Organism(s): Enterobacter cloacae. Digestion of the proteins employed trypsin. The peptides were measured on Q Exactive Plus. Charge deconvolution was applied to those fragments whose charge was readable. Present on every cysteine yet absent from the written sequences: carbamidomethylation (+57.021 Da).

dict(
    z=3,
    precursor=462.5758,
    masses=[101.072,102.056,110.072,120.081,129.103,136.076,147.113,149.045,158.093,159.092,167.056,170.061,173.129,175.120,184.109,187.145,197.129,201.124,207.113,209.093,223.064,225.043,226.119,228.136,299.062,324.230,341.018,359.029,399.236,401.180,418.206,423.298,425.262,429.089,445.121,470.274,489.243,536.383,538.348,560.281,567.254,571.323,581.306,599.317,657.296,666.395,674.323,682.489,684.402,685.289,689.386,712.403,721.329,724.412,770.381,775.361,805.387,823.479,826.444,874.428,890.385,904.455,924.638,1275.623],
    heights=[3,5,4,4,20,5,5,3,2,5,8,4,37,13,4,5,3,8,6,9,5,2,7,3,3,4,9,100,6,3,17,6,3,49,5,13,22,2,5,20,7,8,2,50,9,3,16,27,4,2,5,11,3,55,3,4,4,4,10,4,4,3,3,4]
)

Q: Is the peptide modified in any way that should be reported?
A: No.

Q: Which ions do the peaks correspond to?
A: 175.120 y1 | 418.206 y3 | 489.243 y4 | 560.281 y5 | 674.323 y6 | 399.236 b3 | 470.274 b4 | 599.317 b5 | 712.403 b6 | 826.444 b7 | 158.093 y1-NH3 | 401.180 y3-NH3 | 657.296 y6-NH3 | 770.381 y7-NH3 | 581.306 b5-H2O | 571.323 a5 | 684.402 a6 | 102.056 immonium E

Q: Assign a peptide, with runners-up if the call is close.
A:
1) RLEAELNAANER 99%

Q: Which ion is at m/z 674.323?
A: You are looking at y6 at m/z 674.323, which corresponds to the last 6 residues (NAANER), charge 1+.